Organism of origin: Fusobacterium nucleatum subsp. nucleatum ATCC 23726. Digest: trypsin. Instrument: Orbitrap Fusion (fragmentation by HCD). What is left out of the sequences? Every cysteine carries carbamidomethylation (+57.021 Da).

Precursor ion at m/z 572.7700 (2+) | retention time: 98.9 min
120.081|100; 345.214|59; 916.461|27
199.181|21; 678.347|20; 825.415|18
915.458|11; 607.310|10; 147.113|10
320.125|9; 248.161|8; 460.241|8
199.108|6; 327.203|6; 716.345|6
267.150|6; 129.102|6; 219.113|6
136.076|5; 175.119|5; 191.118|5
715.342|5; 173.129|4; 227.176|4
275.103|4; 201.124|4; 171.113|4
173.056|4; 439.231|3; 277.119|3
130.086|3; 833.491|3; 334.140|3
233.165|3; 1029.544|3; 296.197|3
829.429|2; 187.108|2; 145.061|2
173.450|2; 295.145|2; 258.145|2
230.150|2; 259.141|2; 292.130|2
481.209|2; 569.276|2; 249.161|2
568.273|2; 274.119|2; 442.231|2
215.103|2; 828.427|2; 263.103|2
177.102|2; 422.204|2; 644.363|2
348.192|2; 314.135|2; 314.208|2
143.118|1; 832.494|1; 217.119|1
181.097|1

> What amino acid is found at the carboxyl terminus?
Lysine, written K.

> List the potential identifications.
1) DGFFAFDPTK - 99%

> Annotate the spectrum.
120.081 = imm(F) | 129.102 = y1-H2O | 130.086 = y1-NH3 | 145.061 = a2 | 147.113 = y1 | 171.113 = internal PT-CO | 173.056 = b2 | 181.097 = internal PT-H2O | 191.118 = internal FA-CO | 199.108 = internal PT | 219.113 = internal FA | 230.150 = y2-H2O | 248.161 = y2 | 263.103 = internal FD | 267.150 = internal FF-CO | 292.130 = a3 | 295.145 = internal FF | 314.135 = internal DPT | 320.125 = b3 | 327.203 = y3-H2O | 334.140 = internal AFD | 345.214 = y3 | 442.231 = y4-H2O | 460.241 = y4 | 481.209 = internal FAFD | 607.310 = y5 | 678.347 = y6 | 825.415 = y7
Further peaks fit a co-eluting peptide: IISLFEYTR, charge 2, m/z 571.32; its peaks: 175.119 = y1 | 227.176 = b2 | 314.208 = b3 | 439.231 = y3 | 568.273 = y4 | 715.342 = y5 | 828.427 = y6 | 915.458 = y7